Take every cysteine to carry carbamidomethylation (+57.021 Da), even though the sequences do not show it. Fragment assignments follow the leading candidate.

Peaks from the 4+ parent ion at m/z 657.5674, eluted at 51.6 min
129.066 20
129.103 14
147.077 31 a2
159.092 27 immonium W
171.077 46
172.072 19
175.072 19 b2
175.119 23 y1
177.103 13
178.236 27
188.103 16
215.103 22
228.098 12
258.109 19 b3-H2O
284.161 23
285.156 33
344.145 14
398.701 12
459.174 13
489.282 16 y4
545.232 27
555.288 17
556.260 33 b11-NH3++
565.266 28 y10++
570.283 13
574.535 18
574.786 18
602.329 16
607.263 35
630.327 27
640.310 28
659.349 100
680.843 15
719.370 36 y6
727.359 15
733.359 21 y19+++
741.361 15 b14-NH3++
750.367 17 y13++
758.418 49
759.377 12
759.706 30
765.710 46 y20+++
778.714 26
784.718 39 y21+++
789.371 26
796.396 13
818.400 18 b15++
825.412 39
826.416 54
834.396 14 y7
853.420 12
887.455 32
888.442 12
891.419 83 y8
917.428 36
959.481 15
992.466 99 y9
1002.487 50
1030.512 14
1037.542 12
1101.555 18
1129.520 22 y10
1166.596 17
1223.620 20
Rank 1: SSTGPGEQLRN[+0.9840]ALWHTGDTESQVR
ID confidence: favoured
Other possibilities: SSTGPGEQ[+0.9840]LRNALWHTGDTESQVR [outside chance]
These differ only in where the modification sits.
From protein: Cartilage oligomeric matrix protein (COMP, P49747)
Precursor neutral mass: 2626.240 Da

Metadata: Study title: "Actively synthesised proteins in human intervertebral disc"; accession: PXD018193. Sample species: Homo sapiens. Protease used: trypsin. Run on Orbitrap Fusion Lumos, fragmented with HCD.